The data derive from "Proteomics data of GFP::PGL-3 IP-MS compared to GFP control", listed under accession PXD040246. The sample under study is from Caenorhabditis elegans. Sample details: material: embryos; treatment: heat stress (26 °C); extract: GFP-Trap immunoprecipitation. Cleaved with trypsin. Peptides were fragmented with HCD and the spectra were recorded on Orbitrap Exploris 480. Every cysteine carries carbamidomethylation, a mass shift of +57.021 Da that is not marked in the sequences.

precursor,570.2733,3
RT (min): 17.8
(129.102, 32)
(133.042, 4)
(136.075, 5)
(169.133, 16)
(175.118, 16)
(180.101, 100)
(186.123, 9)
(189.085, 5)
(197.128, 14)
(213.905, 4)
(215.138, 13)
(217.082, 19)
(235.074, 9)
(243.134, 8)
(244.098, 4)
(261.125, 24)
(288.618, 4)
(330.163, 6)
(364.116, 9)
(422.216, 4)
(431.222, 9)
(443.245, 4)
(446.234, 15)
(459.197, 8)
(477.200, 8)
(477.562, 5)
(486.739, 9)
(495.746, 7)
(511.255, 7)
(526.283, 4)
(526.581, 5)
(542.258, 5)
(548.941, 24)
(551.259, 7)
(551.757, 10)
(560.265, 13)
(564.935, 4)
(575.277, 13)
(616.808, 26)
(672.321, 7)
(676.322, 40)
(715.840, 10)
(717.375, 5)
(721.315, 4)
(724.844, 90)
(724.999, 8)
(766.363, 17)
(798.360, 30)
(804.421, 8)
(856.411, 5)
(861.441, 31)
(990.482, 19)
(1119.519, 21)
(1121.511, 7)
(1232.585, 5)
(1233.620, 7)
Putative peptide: LM[+15.9949]SEIEEGKTEAAER
Estimated probability: 99%
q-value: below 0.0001
Protein: ABC transporter domain-containing protein (abcf-1, Q19554)
Residues: 173-187
Species: Caenorhabditis elegans
Measured neutral mass: 1707.798 Da
Fragment annotation:
(129.102, 32) = n/a
(133.042, 4) = n/a
(136.075, 5) = n/a
(169.133, 16) = n/a
(175.118, 16) = y1
(180.101, 100) = n/a
(186.123, 9) = GK internal
(189.085, 5) = SE-CO internal
(197.128, 14) = b2-CH4SO
(213.905, 4) = n/a
(215.138, 13) = EI-CO internal
(217.082, 19) = SE internal
(235.074, 9) = M[+15.9949]S internal
(243.134, 8) = EI internal
(244.098, 4) = n/a
(261.125, 24) = b2
(288.618, 4) = n/a
(330.163, 6) = SEI internal
(364.116, 9) = M[+15.9949]SE internal
(422.216, 4) = y8-H2O²⁺
(431.222, 9) = y8²⁺
(443.245, 4) = n/a
(446.234, 15) = y4
(459.197, 8) = n/a
(477.200, 8) = b4
(477.562, 5) = n/a
(486.739, 9) = y9-H2O²⁺
(495.746, 7) = y9²⁺
(511.255, 7) = n/a
(526.283, 4) = b5-CH4SO
(526.581, 5) = n/a
(542.258, 5) = n/a
(548.941, 24) = prec-CH4SO³⁺
(551.259, 7) = y10-H2O²⁺
(551.757, 10) = y10-NH3²⁺
(560.265, 13) = y10²⁺
(564.935, 4) = n/a
(575.277, 13) = y5
(616.808, 26) = y11²⁺
(672.321, 7) = y12-H2O²⁺
(676.322, 40) = y6
(715.840, 10) = y13-H2O²⁺
(717.375, 5) = n/a
(721.315, 4) = n/a
(724.844, 90) = y13²⁺
(724.999, 8) = n/a
(766.363, 17) = y14-CH4SO²⁺
(798.360, 30) = y14²⁺
(804.421, 8) = y7
(856.411, 5) = n/a
(861.441, 31) = y8
(990.482, 19) = y9
(1119.519, 21) = y10
(1121.511, 7) = n/a
(1232.585, 5) = n/a
(1233.620, 7) = n/a